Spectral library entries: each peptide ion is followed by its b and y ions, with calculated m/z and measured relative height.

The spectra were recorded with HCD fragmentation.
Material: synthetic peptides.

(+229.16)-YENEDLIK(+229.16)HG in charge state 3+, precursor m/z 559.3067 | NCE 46
213.098 33 y2+
285.682 2 y3++
393.234 29 b1+
522.276 37 b2+
570.356 23 y3+
636.319 36 b3+
683.440 5 y4+
765.362 18 b4+
796.524 2 y5+
880.389 100 b5+
993.473 9 b6+
1106.557 2 b7+

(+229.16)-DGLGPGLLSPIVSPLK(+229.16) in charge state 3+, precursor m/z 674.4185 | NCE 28
293.710 33 y3++
337.226 14 y4++
376.276 36 y1+
443.302 2 y6++
489.360 35 y2+
491.829 46 y7++
515.303 9 b3+
535.345 11 y8++
572.324 13 b4+
586.413 100 y3+
673.445 92 y4+
726.398 32 b6+
772.513 37 y5+
839.482 40 b7+
885.597 7 y6+
952.567 39 b8+
982.650 42 y7+
1039.599 67 b9+
1069.682 8 y8+
1136.651 9 b10+
1249.735 9 b11+
1348.804 4 b12+
1435.836 2 b13+

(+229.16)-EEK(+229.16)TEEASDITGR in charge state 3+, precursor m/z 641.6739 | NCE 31
175.119 12 y1+
232.140 2 y2+
333.188 2 y3+
359.213 5 b1+
423.260 6 b3++
446.272 45 y4+
473.784 4 b4++
488.255 4 b2+
538.305 15 b5++
561.299 2 y5+
602.827 21 b6++
638.345 8 b7++
648.331 3 y6+
681.861 4 b8++
718.383 9 y11++
719.368 11 y7+
739.375 100 b9++
782.904 9 y12++
795.917 14 b10++
846.441 9 b11++
848.411 10 y8+
874.951 13 b12++
977.453 3 y9+
1078.501 4 y10+

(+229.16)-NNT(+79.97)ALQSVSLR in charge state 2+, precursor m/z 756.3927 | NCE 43
175.119 100 y1+
288.203 14 y2+
344.213 49 b1+
345.201 5 y6++
375.235 16 y3+
458.256 29 b2+
474.303 9 y4+
561.336 15 y5+
689.394 10 y6+
802.478 13 y7+
823.391 3 b5+
873.515 22 y8+

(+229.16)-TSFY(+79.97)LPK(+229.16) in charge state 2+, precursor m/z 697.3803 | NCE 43
331.218 30 b1+
376.276 22 y1+
418.250 20 b2+
473.328 100 y2+
565.318 21 b3+
586.413 9 y3+
808.348 18 b4+
829.442 3 y4+
921.432 7 b5+
976.511 2 y5+
1063.543 2 y6+

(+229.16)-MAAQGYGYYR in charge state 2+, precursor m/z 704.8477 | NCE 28
175.119 100 y1+
361.211 90 b1+
432.248 56 b2+
503.285 46 b3+
558.267 15 y4+
631.344 56 b4+
688.365 39 b5+
778.352 45 y6+
851.428 36 b6+
906.410 23 y7+
908.450 52 b7+
977.448 47 y8+
1048.485 93 y9+
1071.513 52 b8+
1234.576 50 b9+

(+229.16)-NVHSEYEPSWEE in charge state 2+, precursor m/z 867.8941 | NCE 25
148.060 1 y1+
277.103 5 y2+
443.282 5 b2+
463.182 13 y3+
480.243 5 b6++
544.764 23 b7++
550.214 1 y4+
580.340 10 b3+
593.291 15 b8++
636.807 32 b9++
647.267 100 y5+
667.372 5 b4+
729.846 22 b10++
776.310 9 y6+
794.367 84 b11++
796.415 14 b5+
959.478 16 b6+
1088.521 90 b7+
1272.606 6 b9+
1458.685 2 b10+

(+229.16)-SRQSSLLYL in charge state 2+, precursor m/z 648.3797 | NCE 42
132.102 10 y1+
295.165 39 y2+
317.202 3 b1+
344.701 8 b4++
388.217 80 b5++
444.759 100 b6++
473.303 11 b2+
501.301 59 b7++
582.832 11 b8++
601.362 2 b3+
688.394 3 b4+
775.426 27 b5+
888.510 45 b6+
979.557 3 y8+
1001.594 20 b7+
1164.657 1 b8+

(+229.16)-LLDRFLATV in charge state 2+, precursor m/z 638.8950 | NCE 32
118.086 9 y1+
219.134 90 y2+
290.171 14 y3+
343.254 52 b1+
364.237 48 b4++
437.771 11 b5++
456.338 26 b2+
494.313 31 b6++
529.832 78 b7++
571.365 99 b3+
580.355 100 b8++
706.425 83 y6+
821.452 12 y7+
934.536 44 y8+
1058.656 14 b7+

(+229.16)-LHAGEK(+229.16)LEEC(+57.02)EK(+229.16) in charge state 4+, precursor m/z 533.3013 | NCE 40
240.660 82 b2++
276.179 24 b3++
304.690 38 b4++
333.178 4 y3++
343.254 58 b1+
365.562 100 b6+++
369.211 50 b5++
376.276 64 y1+
403.257 15 b7+++
446.271 10 b8+++
480.313 62 b2+
489.285 4 b9+++
505.318 44 y2+
547.840 30 b6++
551.350 7 b3+
604.382 9 b7++
608.372 6 b4+
665.349 36 y3+
668.903 12 b8++
697.392 5 y7++
733.424 6 b9++
737.414 7 b5+
761.913 2 y8++
790.424 8 y9++
794.392 21 y4+
825.942 3 y10++
923.434 9 y5+
1036.518 3 y6+

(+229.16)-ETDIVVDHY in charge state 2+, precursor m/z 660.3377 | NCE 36
182.081 2 y1+
319.140 33 y2+
359.213 10 b1+
434.167 12 y3+
460.260 4 b2+
533.235 5 y4+
569.801 10 b8++
575.287 87 b3+
688.371 85 b4+
745.388 2 y6+
787.440 79 b5+
886.508 24 b6+
1001.535 100 b7+

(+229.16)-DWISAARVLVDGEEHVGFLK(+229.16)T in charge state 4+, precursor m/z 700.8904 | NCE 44
345.197 54 b1+
477.323 41 y2+
515.288 16 b7++
531.276 24 b2+
564.822 4 b8++
590.407 26 y3+
621.364 15 b9++
636.665 11 b15+++
644.361 20 b3+
670.898 14 b10++
728.411 100 b11++
731.393 9 b4+
737.476 13 y4+
756.922 32 b12++
757.428 22 y19+++
794.497 71 y5+
802.430 10 b5+
821.444 83 b13++
873.467 11 b6+
885.965 67 b14++
893.566 21 y6+
954.494 4 b15++

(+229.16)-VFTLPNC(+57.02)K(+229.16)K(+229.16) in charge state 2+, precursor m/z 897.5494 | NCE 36
329.239 40 b1+
376.276 11 y1+
476.307 26 b2+
552.834 20 y5++
577.355 45 b3+
609.376 5 y6++
659.899 3 y7++
690.439 32 b4+
709.915 2 b8++
733.534 5 y2+
893.564 7 y3+
901.534 3 b6+
1007.607 7 y4+
1061.565 2 b7+
1104.660 100 y5+
1217.744 14 y6+
1318.792 13 y7+
1418.823 3 b8+
1465.860 21 y8+